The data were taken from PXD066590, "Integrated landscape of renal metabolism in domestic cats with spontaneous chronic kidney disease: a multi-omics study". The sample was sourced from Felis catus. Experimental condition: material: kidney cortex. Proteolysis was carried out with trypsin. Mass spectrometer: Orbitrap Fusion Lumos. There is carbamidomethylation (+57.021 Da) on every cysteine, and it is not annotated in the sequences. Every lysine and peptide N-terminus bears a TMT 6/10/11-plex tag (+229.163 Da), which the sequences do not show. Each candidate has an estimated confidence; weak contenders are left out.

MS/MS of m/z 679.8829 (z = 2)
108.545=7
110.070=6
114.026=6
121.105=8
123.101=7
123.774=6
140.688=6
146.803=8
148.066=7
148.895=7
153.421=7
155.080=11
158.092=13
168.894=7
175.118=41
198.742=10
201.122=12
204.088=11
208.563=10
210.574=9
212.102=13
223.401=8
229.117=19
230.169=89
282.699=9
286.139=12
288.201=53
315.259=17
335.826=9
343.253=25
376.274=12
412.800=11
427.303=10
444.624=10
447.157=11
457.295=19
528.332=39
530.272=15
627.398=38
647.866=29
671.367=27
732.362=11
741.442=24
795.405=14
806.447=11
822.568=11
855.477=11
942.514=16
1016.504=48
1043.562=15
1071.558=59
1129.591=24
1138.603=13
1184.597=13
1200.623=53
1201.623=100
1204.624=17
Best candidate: LNAVNNSEIR
Reliability: almost certain
Formula: C54[13C]4H100N17[15N]O19 | Calculated mass: 1357.7517 Da | Precursor error: -0.3 ppm | Cleavages seen: 9 of 9 | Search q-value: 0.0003 | Species: Felis catus
Peaks accounted for: y1-17 158.092, y1 175.118, tag ion 230.169, y2 288.201, a1 315.259, b1 343.253, b2 457.295, b3 528.332, b4 627.398, parent-17^2 671.367, y6 732.362, b5 741.442, b6 855.477, b7 942.514, y9 1016.504, a8 1043.562, b8 1071.558